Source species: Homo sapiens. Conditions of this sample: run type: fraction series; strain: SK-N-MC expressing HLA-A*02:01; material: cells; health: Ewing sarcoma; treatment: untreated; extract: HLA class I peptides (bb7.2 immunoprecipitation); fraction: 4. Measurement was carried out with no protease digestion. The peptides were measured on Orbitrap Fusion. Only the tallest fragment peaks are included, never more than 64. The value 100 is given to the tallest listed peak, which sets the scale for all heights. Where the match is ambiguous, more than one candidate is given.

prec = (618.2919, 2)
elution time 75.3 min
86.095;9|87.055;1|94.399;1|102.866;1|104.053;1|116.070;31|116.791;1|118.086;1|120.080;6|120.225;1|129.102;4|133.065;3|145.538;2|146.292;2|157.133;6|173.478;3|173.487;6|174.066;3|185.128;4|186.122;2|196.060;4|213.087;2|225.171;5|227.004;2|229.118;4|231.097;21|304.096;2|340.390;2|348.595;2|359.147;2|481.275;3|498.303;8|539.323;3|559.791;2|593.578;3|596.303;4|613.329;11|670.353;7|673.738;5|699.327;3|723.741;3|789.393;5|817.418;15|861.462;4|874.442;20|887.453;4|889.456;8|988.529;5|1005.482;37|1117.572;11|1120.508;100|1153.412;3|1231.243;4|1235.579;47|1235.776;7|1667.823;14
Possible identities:
* RLLDDGFGMDP (0.99)
Modified residues: none | Formula: C53H82N14O18S | Intensity explained: 70% | Backbone bonds with an ion: 7 of 10 | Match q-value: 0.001 | Neutral mass: 1234.569 Da | Order taken from the database: R1-D4
Annotated peaks: 1120.508 (b10); 1235.579 (p); 1005.482 (b9); 116.070 (y1); 231.097 (y2); 874.442 (b8); 817.418 (b7); 613.329 (b5); 86.095 (immonium L/I); 498.303 (b4); 670.353 (b6); 120.080 (immonium F); 229.118 (int(LD)); 596.303 (b5-17); 481.275 (b4-17); 304.096 (int(GMD)); 213.087 (y2-18); 104.053 (immonium M)